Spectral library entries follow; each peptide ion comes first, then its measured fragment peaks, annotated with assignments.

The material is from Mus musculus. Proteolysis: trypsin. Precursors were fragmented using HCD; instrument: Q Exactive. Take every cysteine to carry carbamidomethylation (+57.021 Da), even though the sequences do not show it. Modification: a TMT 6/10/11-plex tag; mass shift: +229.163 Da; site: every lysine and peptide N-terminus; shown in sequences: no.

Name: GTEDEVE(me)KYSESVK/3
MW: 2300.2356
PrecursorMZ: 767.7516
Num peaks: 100
100.097 4
102.056 3 E immonium
110.072 3
124.087 4
156.123 3
158.093 2
159.133 4
173.150 6
175.119 6
175.156 5
176.160 5
186.153 7
188.160 11
197.129 2
229.167 3
230.170 100 intact tag
248.181 3
259.197 3 a_1
272.135 3
287.192 9 b_1
293.184 6
313.207 4
313.244 4
360.199 3
360.244 4 a_2
360.716 3
376.276 44 y_1
377.206 3
388.240 7 b_2
389.226 2
424.190 3
433.195 5
442.248 4
447.184 3
456.190 2
465.195 5
475.345 11 y_2
485.210 6
489.288 4 a_3
516.298 4
517.282 11 b_3
535.294 4
554.234 3
560.325 4
562.377 26 y_3
569.350 2
587.367 3
599.256 3
614.299 12 b_4-H2O
632.309 52 b_4
649.892 4 y_7++
666.875 7
680.872 17 b_8++
691.418 9 y_4
703.383 6
721.421 5 y_8++
729.365 2
729.434 2 int. EVE(me)K
733.355 5 a_5
744.409 4
748.404 4
748.908 5
753.080 2
761.352 21 b_5
761.750 4 parent-H2O+++
762.346 5
770.955 5 y_9++
771.457 5 y_9++ isotope
778.451 16 y_5
805.914 4 b_10++
826.469 3 y_10-H2O++
832.423 4 a_6
835.475 12 y_10++
856.445 5
857.430 4
860.421 14 b_6
870.441 9 b_11++
892.987 4 y_11++
899.960 4
904.953 5 b_12-H2O++
913.959 6 b_12++
914.459 10 b_12++ isotope
941.516 16 y_6
949.492 3
963.493 3 b_13++
970.506 3
972.494 3
1003.481 8 b_7
1020.506 6
1036.551 4
1037.047 7
1063.553 7
1072.064 9
1072.562 22
1143.653 2
1205.614 5
1284.703 3
1513.810 2
1916.961 2
1986.978 3
Probability correct: 90%

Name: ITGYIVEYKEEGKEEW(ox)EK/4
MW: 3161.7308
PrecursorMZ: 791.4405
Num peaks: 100
100.097 1
110.072 11
120.081 11
136.076 13 Y immonium
156.123 5
157.133 3
158.130 2
158.136 4
173.150 7
175.119 8
175.156 4
176.160 5
186.153 5
188.160 8
229.167 3
230.158 1
230.170 100 intact tag
248.181 3
293.185 4
313.244 1
315.259 16 a_1
322.140 4 int. TGY
329.239 3
331.218 3
333.189 3
343.254 20 b_1
362.203 2
376.276 31 y_1
408.753 1
435.223 1 int. TGYI
436.742 2
444.302 6 b_2
447.313 1
472.300 2
473.329 3 a_3
496.273 3
501.323 8 b_3
505.320 7 y_2
523.345 3
567.291 3
600.358 3
633.303 2
633.807 3
636.347 3
636.393 6 a_4
644.341 3
664.387 16 b_4
666.039 3
666.382 2
689.407 2
690.382 5 y_7++
690.887 7 y_7++ isotope
707.392 7 y_3
720.060 7 y_11+++
733.760 3
749.466 3
754.902 3 y_8++
755.407 3 y_8++ isotope
758.420 5
758.927 8
759.426 9
763.073 1 y_12+++
763.464 2
763.956 1
767.106 1
767.410 2
777.472 10 b_5
780.429 3
784.942 1
787.189 4 parent-NH3++++
796.097 3 y_13+++
819.442 3
819.792 3
827.980 2 b_10++
828.476 4 b_10++ isotope
831.447 3
836.432 6 y_4
876.538 5 b_6
893.001 3
907.485 3
919.495 3
935.833 3
940.838 6 y_17+++
945.020 2
965.483 4 y_5
978.525 4
996.870 4
1002.206 6
1002.540 18
1005.581 7 b_7
1079.584 4 y_11++
1135.607 2
1144.606 3
1222.633 1
1223.627 3
1332.692 4
1390.226 2
1416.234 2
1418.747 4
1424.250 3
Probability correct: 90%